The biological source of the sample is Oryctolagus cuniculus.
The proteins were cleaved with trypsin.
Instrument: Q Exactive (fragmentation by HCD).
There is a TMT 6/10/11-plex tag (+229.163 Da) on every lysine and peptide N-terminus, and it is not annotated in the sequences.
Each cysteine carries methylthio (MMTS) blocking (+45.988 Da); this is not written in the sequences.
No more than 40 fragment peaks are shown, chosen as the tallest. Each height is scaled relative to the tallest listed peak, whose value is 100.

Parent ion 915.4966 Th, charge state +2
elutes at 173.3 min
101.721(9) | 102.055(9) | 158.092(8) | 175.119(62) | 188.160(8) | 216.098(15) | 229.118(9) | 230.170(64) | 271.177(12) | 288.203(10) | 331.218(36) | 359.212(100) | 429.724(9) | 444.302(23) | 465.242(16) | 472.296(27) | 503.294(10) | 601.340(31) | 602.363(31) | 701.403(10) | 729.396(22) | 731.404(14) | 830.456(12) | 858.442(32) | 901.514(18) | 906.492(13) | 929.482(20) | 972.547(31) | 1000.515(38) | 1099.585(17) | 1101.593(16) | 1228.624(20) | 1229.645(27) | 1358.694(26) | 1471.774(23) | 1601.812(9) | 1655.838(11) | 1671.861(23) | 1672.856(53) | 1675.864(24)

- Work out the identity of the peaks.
  y1 (175.119), y2 (288.203), y4 (503.294), y5 (602.363), y6 (731.404), y8 (901.514), y9 (972.547), y10 (1101.593), y11 (1229.645), y12 (1358.694), y13 (1471.774), b1 (359.212), b2 (472.296), b3 (601.340), b4 (729.396), b5 (858.442), b6 (929.482), b7 (1000.515), b8 (1099.585), b9 (1228.624), y1-NH3 (158.092), y2-NH3 (271.177), a1 (331.218), a2 (444.302), a4 (701.403), p-H2O^2 (906.492), int(SQ) (216.098), int(VE) (229.118), immonium E (102.055), tag ion (230.170)

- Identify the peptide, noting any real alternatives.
  EIEQEAAVEVSQLR (0.99)

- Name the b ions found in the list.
  b1, b2, b3, b4, b5, b6, b7, b8 and b9.

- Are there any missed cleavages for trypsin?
  The peptide contains none.